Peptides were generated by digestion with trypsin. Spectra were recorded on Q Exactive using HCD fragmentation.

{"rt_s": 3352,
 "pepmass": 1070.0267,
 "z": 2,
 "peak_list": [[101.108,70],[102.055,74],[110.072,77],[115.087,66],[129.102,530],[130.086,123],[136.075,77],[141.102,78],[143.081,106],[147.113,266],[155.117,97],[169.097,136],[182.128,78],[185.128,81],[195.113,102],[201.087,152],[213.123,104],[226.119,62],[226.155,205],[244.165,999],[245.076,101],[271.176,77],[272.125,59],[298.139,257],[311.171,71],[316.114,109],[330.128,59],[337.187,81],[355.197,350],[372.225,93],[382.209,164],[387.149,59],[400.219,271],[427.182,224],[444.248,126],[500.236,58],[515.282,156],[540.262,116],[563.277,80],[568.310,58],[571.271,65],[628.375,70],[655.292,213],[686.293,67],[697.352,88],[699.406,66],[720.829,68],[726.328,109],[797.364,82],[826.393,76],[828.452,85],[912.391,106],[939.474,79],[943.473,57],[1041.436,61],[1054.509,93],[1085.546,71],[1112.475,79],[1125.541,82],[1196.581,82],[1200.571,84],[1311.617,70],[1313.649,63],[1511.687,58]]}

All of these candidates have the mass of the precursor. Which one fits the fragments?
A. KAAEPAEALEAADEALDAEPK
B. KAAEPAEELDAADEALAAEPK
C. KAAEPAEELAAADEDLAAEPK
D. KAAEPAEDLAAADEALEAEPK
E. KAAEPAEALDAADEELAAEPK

(B)

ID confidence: 99%
Explained peaks: [(101.108, "a1"), (102.055, "Imm-E"), (115.087, "AA-CO internal"), (129.102, "y1-H2O"), (130.086, "y1-NH3"), (141.102, "PA-CO internal"), (143.081, "AA internal"), (147.113, "y1"), (169.097, "PA internal"), (182.128, "b2-H2O"), (185.128, "AL internal"), (201.087, "AE internal"), (226.155, "y2-H2O"), (244.165, "y2"), (245.076, "DE internal"), (271.176, "b3"), (272.125, "AAE internal"), (298.139, "AEP internal"), (316.114, "ADE internal"), (330.128, "AEE internal"), (355.197, "y3-H2O"), (372.225, "a4"), (382.209, "b4-H2O"), (387.149, "AADE internal"), (400.219, "b4"), (427.182, "EPAE internal"), (444.248, "y4"), (515.282, "y5"), (563.277, "b11++"), (568.310, "b6"), (628.375, "y6"), (655.292, "PAEELD internal"), (697.352, "b7"), (699.406, "y7"), (720.829, "b14++"), (826.393, "b8"), (828.452, "y8"), (939.474, "b9"), (943.473, "y9"), (1054.509, "b10"), (1085.546, "y11"), (1125.541, "b11"), (1196.581, "b12"), (1200.571, "y12"), (1311.617, "b13"), (1313.649, "y13"), (1511.687, "b15")]